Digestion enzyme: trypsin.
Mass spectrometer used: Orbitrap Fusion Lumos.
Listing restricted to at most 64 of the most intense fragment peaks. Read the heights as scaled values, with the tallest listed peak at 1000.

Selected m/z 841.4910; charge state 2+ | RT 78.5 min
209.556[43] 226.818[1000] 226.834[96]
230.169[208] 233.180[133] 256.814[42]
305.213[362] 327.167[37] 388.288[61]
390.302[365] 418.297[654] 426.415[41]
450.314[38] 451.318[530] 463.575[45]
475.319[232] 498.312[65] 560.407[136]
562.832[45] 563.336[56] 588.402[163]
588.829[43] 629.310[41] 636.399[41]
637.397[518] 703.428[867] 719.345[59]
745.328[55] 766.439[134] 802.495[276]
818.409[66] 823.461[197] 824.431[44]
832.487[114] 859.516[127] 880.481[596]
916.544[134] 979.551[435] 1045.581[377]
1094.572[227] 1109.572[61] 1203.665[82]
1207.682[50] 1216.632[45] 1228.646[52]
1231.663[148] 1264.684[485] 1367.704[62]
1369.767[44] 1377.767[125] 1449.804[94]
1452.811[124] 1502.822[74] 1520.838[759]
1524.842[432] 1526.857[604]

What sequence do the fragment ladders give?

The precursor ion (m/z 841.4910, charge 2+) has a neutral mass of 1680.967 Da.

Starting from water plus a proton (19.018), the y series reads from the C-terminus:
y1 451.318: +432.300 = K(+304.21)
y2 637.397: +186.079 = W
y3 766.439: +129.042 = E
y4 823.461: +57.022 = G
y5 880.481: +57.020 = G
y6 979.551: +99.070 = V
y7 1094.572: +115.021 = D
y9 1264.684: +170.112 = maybe A + V, or G + L/I; order not shown
Last y ion to whole peptide (MH+): 417.29 = L/I with the terminal +304.21

b-ion series, N-terminus onward, starting at 1.007 (a proton):
b1 418.297: +417.290 = L/I with the terminal +304.21
b2 475.319: +57.022 = G
b3 588.402: +113.083 = L/I
b4 703.428: +115.026 = D
b5 802.495: +99.067 = V
b6 859.516: +57.021 = G
b7 916.544: +57.028 = G
b8 1045.581: +129.037 = E
b9 1231.663: +186.082 = W
Mass difference, last b ion to MH+ minus H2O: 432.30 = K(+304.21)

The peptide matched here is [TMTpro]-IGLDVGGEWK[TMTpro]; its mass is calculated as 1680.970 Da. The masses do not tell L from I, so that choice is not read from the ladders.

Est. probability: 99%
Peak labels:
  451.318 y1
  637.397 y2
  766.439 y3
  823.461 y4
  880.481 y5
  979.551 y6
  1094.572 y7
  1264.684 y9
  418.297 b1
  475.319 b2
  588.402 b3
  703.428 b4
  802.495 b5
  859.516 b6
  916.544 b7
  1045.581 b8
  1231.663 b9
  390.302 a1
  560.407 a3
  1203.665 a9
  832.487 prec-H2O^2+
  305.213 whole tag